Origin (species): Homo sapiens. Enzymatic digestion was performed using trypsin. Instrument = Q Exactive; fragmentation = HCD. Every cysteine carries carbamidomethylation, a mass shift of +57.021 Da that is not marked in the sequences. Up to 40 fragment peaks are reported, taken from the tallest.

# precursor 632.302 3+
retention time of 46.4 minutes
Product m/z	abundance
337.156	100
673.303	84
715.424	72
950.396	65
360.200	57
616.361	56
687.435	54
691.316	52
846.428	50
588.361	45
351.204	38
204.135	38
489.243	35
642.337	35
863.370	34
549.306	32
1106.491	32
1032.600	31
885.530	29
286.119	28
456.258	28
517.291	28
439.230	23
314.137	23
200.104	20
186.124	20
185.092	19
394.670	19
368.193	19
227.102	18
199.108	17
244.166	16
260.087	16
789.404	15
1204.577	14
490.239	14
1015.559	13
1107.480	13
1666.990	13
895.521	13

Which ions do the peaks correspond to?
360.200	y3 +GQR
489.243	y4 +E
691.316	y5 +W[Oxidation]
863.370	y7 +GD
950.396	y8 +S
1106.491	y10 +GV
186.124	b2 +KG
456.258	b5 +AAQ
642.337	b6 +W
789.404	b7 +F
846.428	b8 +G
1204.577	b12
673.303	y5-H2O
337.156	y5-H2O²⁺
394.670	y6-H2O²⁺
439.230	b5-NH3
200.104	internal AQ
260.087	internal SGD

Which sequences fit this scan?
KGAAQWFGVSGDW[Oxidation]EGQR [fairly high]

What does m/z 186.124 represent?
The peak at m/z 186.124 belongs to b2, i.e. the first 2 residues (KG), charge 1+.

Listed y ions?
y3, y4, y5, y7, y8 and y10.

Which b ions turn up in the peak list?
b2, b5, b6, b7, b8 and b12.

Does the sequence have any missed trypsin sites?
1, namely after K1.